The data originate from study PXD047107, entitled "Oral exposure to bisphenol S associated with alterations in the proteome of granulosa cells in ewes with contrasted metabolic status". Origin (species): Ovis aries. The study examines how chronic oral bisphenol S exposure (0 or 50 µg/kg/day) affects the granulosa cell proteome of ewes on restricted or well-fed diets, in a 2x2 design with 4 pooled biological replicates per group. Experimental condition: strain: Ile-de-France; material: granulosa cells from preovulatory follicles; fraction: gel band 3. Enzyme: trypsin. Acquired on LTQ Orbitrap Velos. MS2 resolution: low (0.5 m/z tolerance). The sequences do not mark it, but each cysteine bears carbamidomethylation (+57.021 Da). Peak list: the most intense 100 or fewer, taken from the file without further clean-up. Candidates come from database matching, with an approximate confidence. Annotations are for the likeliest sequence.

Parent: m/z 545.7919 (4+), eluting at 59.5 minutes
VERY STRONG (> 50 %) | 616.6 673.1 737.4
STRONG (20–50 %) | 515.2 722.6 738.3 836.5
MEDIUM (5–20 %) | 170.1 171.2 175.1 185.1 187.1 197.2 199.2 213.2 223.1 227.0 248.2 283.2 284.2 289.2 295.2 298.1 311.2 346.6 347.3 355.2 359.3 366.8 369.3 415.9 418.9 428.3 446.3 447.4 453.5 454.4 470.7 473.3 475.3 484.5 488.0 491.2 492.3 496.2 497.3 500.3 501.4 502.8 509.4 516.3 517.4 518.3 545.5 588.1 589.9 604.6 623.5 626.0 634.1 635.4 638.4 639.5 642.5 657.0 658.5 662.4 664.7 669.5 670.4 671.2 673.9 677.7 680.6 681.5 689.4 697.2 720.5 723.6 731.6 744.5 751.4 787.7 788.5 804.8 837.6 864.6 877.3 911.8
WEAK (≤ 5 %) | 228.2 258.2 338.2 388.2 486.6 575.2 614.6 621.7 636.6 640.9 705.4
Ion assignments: 248.2 (y2) | 453.5 (y7^2+) | 502.8 (y8^2+) | 616.6 (y10^2+) | 673.1 (y11^2+) | 722.6 (y12^2+) | 515.2 (y13^3+) | 737.4 (b7) | 369.3 (b7^2+) | 836.5 (b8) | 418.9 (b8^2+) | 475.3 (b9^2+) | 638.4 (b6 or b12^2+) | 738.3 (b7 iso1) | 837.6 (b8 iso1)
Best hit: AVEHSNVVINLVGREWETK - high
Mods: none
Molecular formula: C96H154N28O30
Calculated monoisotopic mass: 2179.1386 Da
Error: -0.0 ppm
Measured neutral mass: 2179.138 Da
Order not shown by the fragments: A1-N6, N10-L11, G13-E17, T18-K19